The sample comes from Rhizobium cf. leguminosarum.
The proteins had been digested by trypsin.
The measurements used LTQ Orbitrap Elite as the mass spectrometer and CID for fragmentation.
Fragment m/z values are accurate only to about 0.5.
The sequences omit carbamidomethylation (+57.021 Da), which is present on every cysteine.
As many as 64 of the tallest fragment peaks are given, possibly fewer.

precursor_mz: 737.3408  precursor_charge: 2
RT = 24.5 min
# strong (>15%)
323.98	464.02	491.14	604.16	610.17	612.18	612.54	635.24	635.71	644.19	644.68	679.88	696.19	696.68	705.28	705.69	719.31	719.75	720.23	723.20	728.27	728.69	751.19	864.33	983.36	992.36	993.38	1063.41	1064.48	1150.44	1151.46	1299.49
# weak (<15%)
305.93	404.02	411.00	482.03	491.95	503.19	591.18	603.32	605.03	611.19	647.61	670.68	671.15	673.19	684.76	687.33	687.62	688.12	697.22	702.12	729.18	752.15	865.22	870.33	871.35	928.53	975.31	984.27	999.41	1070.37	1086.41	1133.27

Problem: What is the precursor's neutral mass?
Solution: The expression (m/z − 1.00728) × 2 evaluates to 1472.667 Da.

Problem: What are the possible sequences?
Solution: DAHSAQLM[Oxidation]ISNDR
Confidence in the match: very strong
Other candidates: -

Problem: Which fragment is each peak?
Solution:
  305.93 b3-H2O
  323.98 b3
  404.02 y3
  411.00 b4
  464.02 b5-H2O
  482.03 b5
  491.14 y4
  491.95 y4 M+1
  604.16 y5
  605.03 y5 M+1
  610.17 b6
  611.19 b6 M+1
  644.19 y11 2+
  670.68 y12-H2O 2+
  679.88 y12 2+
  705.28 b7-H2O
  723.20 b7
  728.27 precursor-H2O 2+
  751.19 y6
  752.15 y6 M+1
  864.33 y7
  865.22 y7 M+1
  870.33 b8
  975.31 y8-NH3
  983.36 b9
  984.27 b9 M+1
  992.36 y8
  993.38 y8 M+1
  1063.41 y9
  1064.48 y9 M+1
  1070.37 b10
  1150.44 y10
  1151.46 y10 M+1
  1299.49 b12